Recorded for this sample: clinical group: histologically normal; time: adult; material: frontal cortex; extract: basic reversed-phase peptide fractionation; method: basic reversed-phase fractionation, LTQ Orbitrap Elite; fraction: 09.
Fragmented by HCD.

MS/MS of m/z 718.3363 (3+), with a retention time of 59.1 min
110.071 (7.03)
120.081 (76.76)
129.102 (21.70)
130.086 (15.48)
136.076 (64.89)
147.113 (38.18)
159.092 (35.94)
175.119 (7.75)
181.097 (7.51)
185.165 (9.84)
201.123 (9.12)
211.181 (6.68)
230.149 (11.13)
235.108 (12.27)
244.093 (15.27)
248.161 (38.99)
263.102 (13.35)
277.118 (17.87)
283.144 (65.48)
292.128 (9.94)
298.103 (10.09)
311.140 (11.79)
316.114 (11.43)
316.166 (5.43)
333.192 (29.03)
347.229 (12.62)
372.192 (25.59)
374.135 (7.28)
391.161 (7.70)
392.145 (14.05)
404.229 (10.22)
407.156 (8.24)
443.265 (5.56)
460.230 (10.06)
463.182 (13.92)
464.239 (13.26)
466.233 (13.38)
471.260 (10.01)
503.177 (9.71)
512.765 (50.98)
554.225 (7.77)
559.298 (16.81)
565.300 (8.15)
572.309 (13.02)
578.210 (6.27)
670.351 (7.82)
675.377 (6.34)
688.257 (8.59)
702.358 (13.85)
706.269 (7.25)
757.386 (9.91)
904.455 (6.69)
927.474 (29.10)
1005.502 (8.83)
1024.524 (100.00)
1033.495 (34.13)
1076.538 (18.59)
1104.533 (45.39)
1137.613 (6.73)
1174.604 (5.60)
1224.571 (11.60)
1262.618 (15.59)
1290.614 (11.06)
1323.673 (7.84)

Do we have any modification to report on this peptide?
Negative.

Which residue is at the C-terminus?
Lysine, K.

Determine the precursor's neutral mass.
Neutral mass = 3 × (m/z − 1.00728) = 2151.987 Da.

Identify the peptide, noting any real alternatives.
FYQDFEADIPPQHVSMTK (confidence 99%)

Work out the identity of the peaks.
m/z 110.07: imm H
m/z 120.08: imm F
m/z 129.10: y1-H2O
m/z 130.09: y1-NH3
m/z 136.08: imm Y
m/z 147.11: y1
m/z 181.10: y3-H2O^2
m/z 230.15: y2-H2O
m/z 235.11: int DF-CO
m/z 244.09: int QD
m/z 248.16: y2
m/z 263.10: int DF
m/z 277.12: int FE
m/z 283.14: a2
m/z 292.13: int YQ
m/z 298.10: int EAD-H2O
m/z 311.14: b2
m/z 316.11: int EAD
m/z 374.14: int DFE-H2O
m/z 391.16: int QDF
m/z 392.15: int DFE
m/z 407.16: int YQD
m/z 460.23: int PPQH
m/z 463.18: int DFEA
m/z 464.24: y8^2
m/z 466.23: y4
m/z 512.77: y9^2
m/z 554.23: b4
m/z 559.30: int PPQHV
m/z 565.30: y5
m/z 702.36: y6
m/z 927.47: y8
m/z 1024.52: y9
m/z 1137.61: y10
m/z 1323.67: y12

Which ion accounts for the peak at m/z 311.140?
Identity of m/z 311.140: b2 - the first 2 residues (FY), charge 1+.

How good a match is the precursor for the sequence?
By calculation the m/z is 718.3385, which means an error of -3.0 ppm.

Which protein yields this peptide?
Secretory carrier-associated membrane protein 5 (SCAMP5, Q8TAC9), residues 21 to 38.